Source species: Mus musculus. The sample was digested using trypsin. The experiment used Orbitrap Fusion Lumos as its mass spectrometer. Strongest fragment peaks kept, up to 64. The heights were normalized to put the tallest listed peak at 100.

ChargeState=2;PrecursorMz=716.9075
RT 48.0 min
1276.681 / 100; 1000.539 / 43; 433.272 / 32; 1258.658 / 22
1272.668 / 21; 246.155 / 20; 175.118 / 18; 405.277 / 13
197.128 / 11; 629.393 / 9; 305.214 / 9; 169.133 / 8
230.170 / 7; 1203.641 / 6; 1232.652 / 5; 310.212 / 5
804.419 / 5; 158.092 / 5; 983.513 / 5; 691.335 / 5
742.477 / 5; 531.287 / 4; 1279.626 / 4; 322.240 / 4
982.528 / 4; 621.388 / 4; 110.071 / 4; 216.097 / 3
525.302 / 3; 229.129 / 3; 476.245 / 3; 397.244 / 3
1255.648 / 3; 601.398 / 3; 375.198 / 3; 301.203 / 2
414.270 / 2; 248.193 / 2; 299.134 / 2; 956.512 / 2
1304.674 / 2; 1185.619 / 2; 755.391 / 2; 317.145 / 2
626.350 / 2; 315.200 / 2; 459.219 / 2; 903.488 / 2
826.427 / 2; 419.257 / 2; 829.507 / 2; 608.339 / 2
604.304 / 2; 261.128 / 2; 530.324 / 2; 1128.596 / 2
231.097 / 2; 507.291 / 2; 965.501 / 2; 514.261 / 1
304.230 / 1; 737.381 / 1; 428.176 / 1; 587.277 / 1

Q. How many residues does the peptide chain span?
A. Residues: 10.

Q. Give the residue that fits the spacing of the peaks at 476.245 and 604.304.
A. Between the peaks lies a gap of 128.059, matching glutamine (Q), for which the residue mass is 128.059.

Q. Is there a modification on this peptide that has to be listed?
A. Yes, this peptide has a TMTpro tag on the N-terminus.

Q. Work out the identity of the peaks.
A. 175.118 -> y1 | 246.155 -> y2 | 375.198 -> y3 | 476.245 -> y4 | 604.304 -> y5 | 691.335 -> y6 | 804.419 -> y7 | 903.488 -> y8 | 1000.539 -> y9 | 433.272 -> b1 | 530.324 -> b2 | 629.393 -> b3 | 742.477 -> b4 | 829.507 -> b5 | 158.092 -> y1-NH3 | 229.129 -> y2-NH3 | 459.219 -> y4-NH3 | 587.277 -> y5-NH3 | 982.528 -> y9-H2O | 983.513 -> y9-NH3 | 405.277 -> a1 | 601.398 -> a3 | 169.133 -> internal PV-CO | 197.128 -> internal PV | 216.097 -> internal SQ | 231.097 -> internal TE | 299.134 -> internal SQT-H2O | 310.212 -> internal PVL | 317.145 -> internal SQT | 397.244 -> internal PVLS | 525.302 -> internal PVLSQ | 626.350 -> internal PVLSQT | 305.214 -> cleaved tag

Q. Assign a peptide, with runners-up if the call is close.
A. (tmtpro)-QPVLSQTEAR
Reliability: 99%

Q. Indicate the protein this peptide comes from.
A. Proteasome subunit beta type-4 (Psmb4, P99026), residues 202 to 211.

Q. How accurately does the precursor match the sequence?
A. Since the calculated m/z is 716.9076, the error works out to -0.1 ppm.